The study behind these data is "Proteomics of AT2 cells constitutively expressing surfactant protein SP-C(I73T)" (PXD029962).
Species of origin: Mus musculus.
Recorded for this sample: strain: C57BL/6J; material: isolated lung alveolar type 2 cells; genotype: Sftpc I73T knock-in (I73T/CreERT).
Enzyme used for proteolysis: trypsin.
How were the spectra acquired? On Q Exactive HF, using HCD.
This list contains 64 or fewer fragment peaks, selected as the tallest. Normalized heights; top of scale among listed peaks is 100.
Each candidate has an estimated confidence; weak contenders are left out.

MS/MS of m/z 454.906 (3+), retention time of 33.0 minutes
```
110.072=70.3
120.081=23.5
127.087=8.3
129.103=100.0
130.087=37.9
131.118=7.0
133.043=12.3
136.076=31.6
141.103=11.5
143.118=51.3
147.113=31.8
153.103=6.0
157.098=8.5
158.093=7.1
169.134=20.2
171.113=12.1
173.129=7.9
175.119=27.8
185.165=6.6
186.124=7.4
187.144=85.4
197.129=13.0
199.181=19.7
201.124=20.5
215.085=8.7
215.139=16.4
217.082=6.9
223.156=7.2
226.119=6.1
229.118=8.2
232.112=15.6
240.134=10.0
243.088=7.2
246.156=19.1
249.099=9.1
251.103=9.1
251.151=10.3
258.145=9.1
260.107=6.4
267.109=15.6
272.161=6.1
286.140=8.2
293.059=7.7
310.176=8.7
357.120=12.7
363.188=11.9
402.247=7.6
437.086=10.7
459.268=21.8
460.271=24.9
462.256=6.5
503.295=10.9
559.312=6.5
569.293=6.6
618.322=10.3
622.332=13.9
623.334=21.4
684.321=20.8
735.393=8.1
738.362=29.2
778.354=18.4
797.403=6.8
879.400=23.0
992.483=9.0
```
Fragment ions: 175.119 y1, 246.156 y2, 503.295 y4, 618.322 y5, 778.354 y6, 879.400 y7, 992.483 y8, 215.139 b2, 272.161 b3, 158.093 y1-NH3, 622.332 y11-H2O 2+, 197.129 b2-H2O, 187.144 a2, 133.043 imm C(cam)
Likeliest peptide: TLGVITC(+57.02)DKEAR (confidence 0.99)
Modifications: carbamidomethylation on C7
Molecular formula: C56H99N17O20S
Monoisotopic mass: 1361.6973 Da
Share of listed intensity explained: 25%
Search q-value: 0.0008
Source protein: Armadillo repeat-containing protein 3 (Armc3, A2AU72)
Protein positions: 214-225
Neutral mass: 1361.696 Da
Order not fixed by the main ion series: T1-L2, K9-E10